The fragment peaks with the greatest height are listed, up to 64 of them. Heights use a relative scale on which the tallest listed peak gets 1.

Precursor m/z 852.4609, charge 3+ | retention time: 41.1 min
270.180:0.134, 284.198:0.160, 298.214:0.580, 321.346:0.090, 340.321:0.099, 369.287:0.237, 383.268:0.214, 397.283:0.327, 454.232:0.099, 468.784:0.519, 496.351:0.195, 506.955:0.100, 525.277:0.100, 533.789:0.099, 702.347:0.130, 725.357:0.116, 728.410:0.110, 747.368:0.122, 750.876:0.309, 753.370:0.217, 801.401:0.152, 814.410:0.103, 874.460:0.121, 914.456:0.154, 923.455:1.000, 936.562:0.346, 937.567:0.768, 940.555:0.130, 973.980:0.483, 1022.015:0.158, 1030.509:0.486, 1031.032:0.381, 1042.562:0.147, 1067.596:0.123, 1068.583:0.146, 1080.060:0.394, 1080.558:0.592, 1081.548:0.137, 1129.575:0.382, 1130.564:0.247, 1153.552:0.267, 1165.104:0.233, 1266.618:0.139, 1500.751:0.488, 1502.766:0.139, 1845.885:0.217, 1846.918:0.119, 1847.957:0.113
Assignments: 923.455 y17^2+ | 1080.558 y20^2+ iso1 | 298.214 b3 | 1500.751 y14 | 1030.509 y19^2+ | 973.980 y18^2+ | 1080.060 y20^2+ | 1129.575 y21^2+ | 397.283 b4 | 750.876 y14^2+ | 1153.552 y11 | 369.287 a4 | 1165.104 y22^2+ | 1845.885 y17 | 383.268 int LAVV | 496.351 b5 | 284.198 int LAV | 1022.015 y19-17^2+ | 914.456 y17-18^2+ | 801.401 y15^2+ | 1042.562 b20-18^2+ | 1266.618 y12 | 270.180 int AVV | 702.347 y13^2+ | 725.357 y7 | 525.277 y5 | 454.232 y4
First choice: LLAVVLTPFTPHIADEIAEAYGSK
Certainty: 0.99
Modifications: none | Theoretical neutral mass: 2554.3683 Da | Bond coverage: 14 of 23 | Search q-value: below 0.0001 | Species: Myxococcus xanthus

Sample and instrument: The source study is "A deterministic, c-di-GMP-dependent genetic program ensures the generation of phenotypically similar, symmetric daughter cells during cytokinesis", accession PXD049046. The sample originates from Myxococcus xanthus. Digest: trypsin. MS2 spectra: HCD, acquired on Orbitrap Exploris 480.